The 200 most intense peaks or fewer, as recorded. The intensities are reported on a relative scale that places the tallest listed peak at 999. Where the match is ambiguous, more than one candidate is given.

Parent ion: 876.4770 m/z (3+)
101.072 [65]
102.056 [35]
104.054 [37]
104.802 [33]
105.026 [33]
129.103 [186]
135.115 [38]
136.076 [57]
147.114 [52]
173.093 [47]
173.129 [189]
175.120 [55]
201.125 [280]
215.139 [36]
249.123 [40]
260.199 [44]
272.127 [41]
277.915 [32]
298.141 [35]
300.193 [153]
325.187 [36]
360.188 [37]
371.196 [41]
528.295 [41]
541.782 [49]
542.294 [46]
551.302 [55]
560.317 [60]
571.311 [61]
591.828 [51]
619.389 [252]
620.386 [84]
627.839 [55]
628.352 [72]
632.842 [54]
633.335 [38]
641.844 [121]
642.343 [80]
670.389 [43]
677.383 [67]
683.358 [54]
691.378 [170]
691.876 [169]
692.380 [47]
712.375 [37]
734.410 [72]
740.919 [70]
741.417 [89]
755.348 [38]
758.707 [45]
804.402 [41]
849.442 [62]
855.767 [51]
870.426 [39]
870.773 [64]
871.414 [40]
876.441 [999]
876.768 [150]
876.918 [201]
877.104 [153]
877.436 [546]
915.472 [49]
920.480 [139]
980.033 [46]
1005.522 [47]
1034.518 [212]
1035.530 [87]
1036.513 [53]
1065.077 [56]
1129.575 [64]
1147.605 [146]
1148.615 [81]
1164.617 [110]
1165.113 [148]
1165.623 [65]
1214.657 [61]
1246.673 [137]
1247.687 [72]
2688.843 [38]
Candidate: SLVAEAVKPHSYVVLNADDPYVLK
Confidence: 0.99
Runners-up: nothing close
Calculated monoisotopic mass: 2626.4007 Da | Precursor mass error: +3.2 ppm | Intensity explained: 51% | Bond coverage: 16 of 23 | From protein: Cyanophycin synthetase (DEACI_0520, A0A8S0XAI5) | Organism: Acididesulfobacillus acetoxydans | Measured neutral mass: 2626.409 Da
Assignments: 201.125 is b2; 619.389 is y5; 1034.518 is y9; 173.129 is a2; 129.103 is y1-H2O; 691.378 is b13(2+); 691.876 is b13(2+) iso1; 300.193 is b3; 1165.113 is y21(2+) iso1; 1147.605 is y10; 920.480 is y8; 1246.673 is y11; 641.844 is b12(2+); 1164.617 is y21(2+); 741.417 is b14(2+) iso1; 1035.530 is y9 iso1; 1148.615 is y10 iso1; 642.343 is b12(2+) iso1; 734.410 is y6; 1247.687 is y11 iso1; 740.919 is b14(2+); 1165.623 is y21(2+) iso2; 1129.575 is y10-H2O; 849.442 is y7; 571.311 is b6; 560.317 is b11(2+); 136.076 is imm Y; 551.302 is b11-H2O(2+); 683.358 is int PHSYVV; 632.842 is b12-H2O(2+); 147.114 is y1; 915.472 is y16(2+); 692.380 is b13(2+) iso2; 260.199 is y2; 670.389 is b7; 272.127 is int AEA; 371.196 is int VAEA; 633.335 is b12-NH3(2+); 102.056 is imm E

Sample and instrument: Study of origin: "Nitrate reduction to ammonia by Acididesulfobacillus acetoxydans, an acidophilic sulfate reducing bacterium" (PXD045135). The sample under study is from Acididesulfobacillus acetoxydans. The sample: strain: DSM 29876; material: cells; medium: anoxic basal medium with glycerol and yeast extract; time: mid-exponential phase; treatment: nitrate as electron acceptor (20 mM nitrate). The digestion used trypsin. How were the spectra acquired? On Orbitrap Exploris 480, using HCD.